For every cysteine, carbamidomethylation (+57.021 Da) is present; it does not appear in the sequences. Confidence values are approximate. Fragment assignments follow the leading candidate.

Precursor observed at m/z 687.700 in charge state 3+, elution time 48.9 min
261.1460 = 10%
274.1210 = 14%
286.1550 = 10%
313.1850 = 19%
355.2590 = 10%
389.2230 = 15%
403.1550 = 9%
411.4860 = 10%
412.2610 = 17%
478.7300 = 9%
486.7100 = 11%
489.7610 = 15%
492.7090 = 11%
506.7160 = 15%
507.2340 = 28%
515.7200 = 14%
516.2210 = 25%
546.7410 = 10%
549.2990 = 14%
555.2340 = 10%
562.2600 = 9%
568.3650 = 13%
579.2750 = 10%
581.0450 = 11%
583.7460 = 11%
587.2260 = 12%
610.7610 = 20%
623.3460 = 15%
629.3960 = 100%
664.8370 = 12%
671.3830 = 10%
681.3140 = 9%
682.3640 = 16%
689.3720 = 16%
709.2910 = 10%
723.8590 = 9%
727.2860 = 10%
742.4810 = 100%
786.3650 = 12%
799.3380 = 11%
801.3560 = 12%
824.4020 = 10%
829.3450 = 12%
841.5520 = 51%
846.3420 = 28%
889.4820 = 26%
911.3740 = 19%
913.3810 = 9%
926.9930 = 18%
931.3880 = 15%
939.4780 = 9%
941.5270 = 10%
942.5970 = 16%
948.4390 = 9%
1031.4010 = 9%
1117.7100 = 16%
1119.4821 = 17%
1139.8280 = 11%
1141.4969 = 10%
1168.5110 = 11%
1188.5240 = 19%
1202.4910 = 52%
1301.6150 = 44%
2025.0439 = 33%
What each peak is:
  629.40 y6+
  742.48 y7+
  841.55 y8+
  942.60 y9+
  516.22 b5+
  846.34 b9+
  1119.48 b12+
  555.23 b6-H2O+
  727.29 b8-H2O+
  1031.40 b11-NH3+
  313.19 internal-LAQ
Candidate: TN[+0.9840]DLAGDGTTTATVLAQAIVK, probability 85%
Modifications: deamidation on N2 | Molecular formula: C87H149N23O34 | Neutral mass: 2060.078 Da

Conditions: This one is from Flavobacterium johnsoniae. The proteins were cleaved with trypsin. Measured on timsTOF Pro.